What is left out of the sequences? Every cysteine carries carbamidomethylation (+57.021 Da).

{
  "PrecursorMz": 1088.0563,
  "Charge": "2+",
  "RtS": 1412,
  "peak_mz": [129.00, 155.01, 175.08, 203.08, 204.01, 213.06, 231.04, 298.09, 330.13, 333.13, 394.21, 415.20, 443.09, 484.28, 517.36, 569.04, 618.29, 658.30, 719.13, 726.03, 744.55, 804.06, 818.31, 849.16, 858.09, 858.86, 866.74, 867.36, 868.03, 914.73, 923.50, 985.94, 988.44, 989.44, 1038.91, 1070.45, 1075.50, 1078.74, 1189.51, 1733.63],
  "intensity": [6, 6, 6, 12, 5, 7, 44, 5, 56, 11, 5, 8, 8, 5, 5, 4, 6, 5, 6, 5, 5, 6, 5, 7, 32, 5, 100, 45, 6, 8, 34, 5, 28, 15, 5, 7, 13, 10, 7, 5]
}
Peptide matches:
1. VMVLPGTSSNNSPATTTALSAR | 99%
Formula: C90H155N27O33S; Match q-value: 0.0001; Protein: Host cell factor (Hcf, Q9V4C8); Taxon: Drosophila melanogaster; Observed mass: 2174.098 Da; Order taken from the database: G6-N10, P13-T16, A18-L19, S20-A21
Fragment matches:
- 866.74: y18²⁺
- 330.13: b3
- 231.04: b2
- 923.50: y19²⁺
- 858.09: y18-H2O²⁺
- 988.44: y10
- 989.44: y10+i
- 1075.50: y11
- 203.08: a2
- 333.13: y3
- 1078.74: p-H2O²⁺
- 415.20: a4
- 914.73: y19-H2O²⁺
- 443.09: b4
- 1189.51: y12
- 213.06: b2-H2O
- 175.08: y1
- 618.29: y6
- 818.31: y17²⁺
- 517.36: y5
- 1038.91: y21²⁺

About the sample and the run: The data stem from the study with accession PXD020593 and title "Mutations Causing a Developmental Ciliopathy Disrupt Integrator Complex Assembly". The study's record names Drosophila melanogaster and Homo sapiens. Sample conditions: strain: S2. The peptides result from digestion with trypsin. Which instrument? Orbitrap Fusion. Fragments were measured at unit resolution, so match them within 0.5 m/z.